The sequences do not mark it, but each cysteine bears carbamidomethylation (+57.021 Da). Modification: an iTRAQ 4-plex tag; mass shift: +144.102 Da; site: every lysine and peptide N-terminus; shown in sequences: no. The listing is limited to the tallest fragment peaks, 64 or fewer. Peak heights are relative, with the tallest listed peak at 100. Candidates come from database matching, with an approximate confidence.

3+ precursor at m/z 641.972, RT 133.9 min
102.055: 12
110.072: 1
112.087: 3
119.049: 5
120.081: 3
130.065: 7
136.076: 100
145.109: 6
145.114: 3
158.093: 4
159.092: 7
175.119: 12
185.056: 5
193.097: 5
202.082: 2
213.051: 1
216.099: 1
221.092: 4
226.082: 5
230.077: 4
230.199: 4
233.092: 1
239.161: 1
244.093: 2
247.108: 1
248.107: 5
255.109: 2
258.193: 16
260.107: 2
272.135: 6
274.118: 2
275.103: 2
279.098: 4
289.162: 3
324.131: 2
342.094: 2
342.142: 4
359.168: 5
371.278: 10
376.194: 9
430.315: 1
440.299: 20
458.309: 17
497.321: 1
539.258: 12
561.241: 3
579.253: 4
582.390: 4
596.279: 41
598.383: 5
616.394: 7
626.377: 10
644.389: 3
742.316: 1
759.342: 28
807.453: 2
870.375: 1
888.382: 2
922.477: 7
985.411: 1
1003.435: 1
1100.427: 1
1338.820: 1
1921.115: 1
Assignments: immonium Y 136.076 | y5 596.279 | y6 759.342 | b3-H2O 440.299 | b3 458.309 | b1 258.193 | y1 175.119 | immonium E 102.055 | y4 539.258 | b2 371.278 | b4-H2O 626.377 | y3 376.194 | immonium W 159.092 | a4 616.394 | b6 922.477 | y2-NH3 272.135 | intact tag 145.109 | y3-NH3 359.168 | internal YG-CO 193.097 | internal NE-H2O 226.082 | y5-NH3 579.253 | a1 230.199 | internal YD 279.098 | y1-NH3 158.093 | internal YG 221.092 | internal DN 230.077 | b4 644.389 | immonium R-NH3 112.087 | y2 289.162 | internal SW 274.118 | internal NE 244.093 | internal SN 202.082 | b5 807.453 | y7 888.382 | internal NE-CO 216.099 | a3 430.315 | y9-NH3 1100.427 | y6-NH3 742.316 | y7-H2O 870.375
Leading candidate: LISWYDNEYGYSNR [near certain]
Modified residues: only the fixed ones | Calculated monoisotopic mass: 1922.8921 Da | Intensity explained: 86%

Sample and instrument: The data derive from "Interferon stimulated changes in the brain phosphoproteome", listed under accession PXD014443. Biological source: Mus musculus. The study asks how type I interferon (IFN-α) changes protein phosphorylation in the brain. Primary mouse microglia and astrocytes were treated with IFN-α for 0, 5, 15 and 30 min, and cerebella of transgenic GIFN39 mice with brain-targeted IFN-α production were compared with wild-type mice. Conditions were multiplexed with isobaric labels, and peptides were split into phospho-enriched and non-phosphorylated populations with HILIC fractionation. Recorded for this sample: material: primary astrocytes; extract: singly phosphorylated peptides; fraction: 2. Protein cleavage by trypsin. Instrument = Q Exactive.